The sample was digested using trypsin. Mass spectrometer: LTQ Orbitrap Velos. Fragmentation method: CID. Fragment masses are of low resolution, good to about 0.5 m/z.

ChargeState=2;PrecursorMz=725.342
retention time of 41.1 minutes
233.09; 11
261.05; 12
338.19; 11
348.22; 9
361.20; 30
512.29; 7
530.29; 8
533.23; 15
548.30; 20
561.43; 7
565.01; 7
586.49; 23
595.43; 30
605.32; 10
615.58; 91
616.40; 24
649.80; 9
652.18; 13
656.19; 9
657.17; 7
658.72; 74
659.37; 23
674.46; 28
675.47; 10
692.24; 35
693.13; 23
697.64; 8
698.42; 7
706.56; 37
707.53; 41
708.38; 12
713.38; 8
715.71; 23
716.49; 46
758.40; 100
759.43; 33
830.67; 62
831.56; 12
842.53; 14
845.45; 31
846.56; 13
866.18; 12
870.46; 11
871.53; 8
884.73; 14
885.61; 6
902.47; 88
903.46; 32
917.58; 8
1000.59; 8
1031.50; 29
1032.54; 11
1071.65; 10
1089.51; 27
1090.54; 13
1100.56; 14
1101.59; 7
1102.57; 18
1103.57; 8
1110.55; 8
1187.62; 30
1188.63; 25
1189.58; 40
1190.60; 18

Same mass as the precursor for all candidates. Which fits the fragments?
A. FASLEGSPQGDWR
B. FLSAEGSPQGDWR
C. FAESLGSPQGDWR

Answer: B

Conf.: 0.99
Matched peaks: [(233.09, "a2"), (261.05, "b2"), (348.22, "b3"), (361.20, "y2"), (530.29, "b5-18"), (533.23, "y4"), (548.30, "b5"), (586.49, "y11-18^2"), (595.43, "y11^2"), (605.32, "b6"), (692.24, "b7"), (716.49, "prec-18^2"), (758.40, "y6"), (759.43, "y6 13C"), (845.45, "y7"), (846.56, "y7 13C"), (902.47, "y8"), (903.46, "y8 13C"), (917.58, "b9"), (1031.50, "y9"), (1032.54, "y9 13C"), (1089.51, "b11"), (1090.54, "b11 13C"), (1102.57, "y10"), (1103.57, "y10 13C"), (1189.58, "y11"), (1190.60, "y11 13C")]